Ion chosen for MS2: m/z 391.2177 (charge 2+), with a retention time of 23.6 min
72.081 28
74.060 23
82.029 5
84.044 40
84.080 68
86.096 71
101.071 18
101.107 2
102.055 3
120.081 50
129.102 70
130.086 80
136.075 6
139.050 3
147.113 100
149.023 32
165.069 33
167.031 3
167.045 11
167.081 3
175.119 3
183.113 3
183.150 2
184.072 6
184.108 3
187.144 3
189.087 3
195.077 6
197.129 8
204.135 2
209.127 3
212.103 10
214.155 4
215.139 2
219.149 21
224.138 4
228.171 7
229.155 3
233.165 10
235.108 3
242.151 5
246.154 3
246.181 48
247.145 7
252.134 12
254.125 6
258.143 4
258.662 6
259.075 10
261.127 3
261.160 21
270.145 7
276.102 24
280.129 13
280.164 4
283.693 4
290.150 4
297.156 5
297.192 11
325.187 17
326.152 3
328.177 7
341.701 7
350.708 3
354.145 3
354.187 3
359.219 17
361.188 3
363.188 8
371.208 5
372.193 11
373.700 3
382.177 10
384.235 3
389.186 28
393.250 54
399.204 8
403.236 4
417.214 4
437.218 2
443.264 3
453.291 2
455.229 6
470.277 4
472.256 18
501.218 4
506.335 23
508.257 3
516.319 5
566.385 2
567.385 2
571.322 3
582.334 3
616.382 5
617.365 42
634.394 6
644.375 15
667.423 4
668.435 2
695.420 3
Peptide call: M(+15.99)LVGAFK (fairly high)
PTMs: oxidation on M1 | Chemical formula: C36H60N8O9S | Calculated monoisotopic mass: 780.4204 Da | Precursor error: +0.6 ppm | Share of listed intensity explained: 44% | Bonds covered: 4 of 6 | Precursor neutral mass: 780.421 Da | Order taken from the database: V3-G4, A5-F6
Peak labels: {"72.081": "Imm-V", "84.080": "Imm-K-NH3", "86.096": "Imm-L/I", "101.107": "Imm-K", "120.081": "Imm-F", "129.102": "y1-H2O", "130.086": "y1-NH3", "147.113": "y1", "197.129": "b2-CH4SO", "261.127": "b2", "261.160": "y5²⁺", "359.219": "parent-CH4SO²⁺", "399.204": "b4-H2O", "417.214": "b4", "571.322": "b6-CH4SO", "617.365": "y6-NH3", "634.394": "y6"}

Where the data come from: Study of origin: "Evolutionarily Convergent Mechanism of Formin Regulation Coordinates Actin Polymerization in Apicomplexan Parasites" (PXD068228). Sample source (organism): Toxoplasma gondii ME49. Experimental condition: strain: ME49; extract: in-gel tryptic digest. The sample was digested using trypsin. Spectrometer: Orbitrap Eclipse.